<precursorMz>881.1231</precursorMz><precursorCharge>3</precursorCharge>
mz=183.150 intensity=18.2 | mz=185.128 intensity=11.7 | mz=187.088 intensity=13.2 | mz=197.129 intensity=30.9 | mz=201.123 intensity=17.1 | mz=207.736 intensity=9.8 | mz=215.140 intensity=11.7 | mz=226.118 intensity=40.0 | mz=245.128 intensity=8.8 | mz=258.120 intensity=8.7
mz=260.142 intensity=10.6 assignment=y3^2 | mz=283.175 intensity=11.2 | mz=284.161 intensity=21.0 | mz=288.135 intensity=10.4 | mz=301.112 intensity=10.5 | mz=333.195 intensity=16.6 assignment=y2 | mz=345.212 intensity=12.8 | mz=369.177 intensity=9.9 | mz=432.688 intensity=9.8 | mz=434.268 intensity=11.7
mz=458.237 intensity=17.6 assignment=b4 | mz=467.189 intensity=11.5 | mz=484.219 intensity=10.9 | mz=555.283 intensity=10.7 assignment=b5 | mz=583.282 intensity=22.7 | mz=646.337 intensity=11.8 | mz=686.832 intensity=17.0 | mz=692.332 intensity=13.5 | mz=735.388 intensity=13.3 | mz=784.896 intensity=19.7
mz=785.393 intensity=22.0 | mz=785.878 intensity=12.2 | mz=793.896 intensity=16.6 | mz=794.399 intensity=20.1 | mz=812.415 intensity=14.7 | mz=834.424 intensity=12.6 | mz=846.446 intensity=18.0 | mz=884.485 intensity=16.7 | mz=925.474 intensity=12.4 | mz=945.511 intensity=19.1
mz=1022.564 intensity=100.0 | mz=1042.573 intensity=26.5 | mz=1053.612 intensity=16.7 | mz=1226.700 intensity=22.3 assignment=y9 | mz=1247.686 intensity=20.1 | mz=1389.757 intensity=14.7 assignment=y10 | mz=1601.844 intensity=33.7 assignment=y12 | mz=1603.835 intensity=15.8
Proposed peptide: VAWTPTGNNVPDYPK[Carbamidomethyl]LAQLWWK [very low]
Neutral mass: 2640.347 Da

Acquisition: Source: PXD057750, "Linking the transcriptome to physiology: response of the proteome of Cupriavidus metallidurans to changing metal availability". The specimen is from Cupriavidus metallidurans CH34. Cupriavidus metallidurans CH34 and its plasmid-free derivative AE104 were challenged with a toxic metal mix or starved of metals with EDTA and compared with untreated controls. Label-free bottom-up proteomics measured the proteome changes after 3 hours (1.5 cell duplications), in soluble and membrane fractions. Recorded for this sample: medium: Tris-buffered mineral salt medium with sodium gluconate. The enzyme used for digestion was trypsin. For these measurements the instrument was Orbitrap Exploris 480 and fragmentation was done by HCD.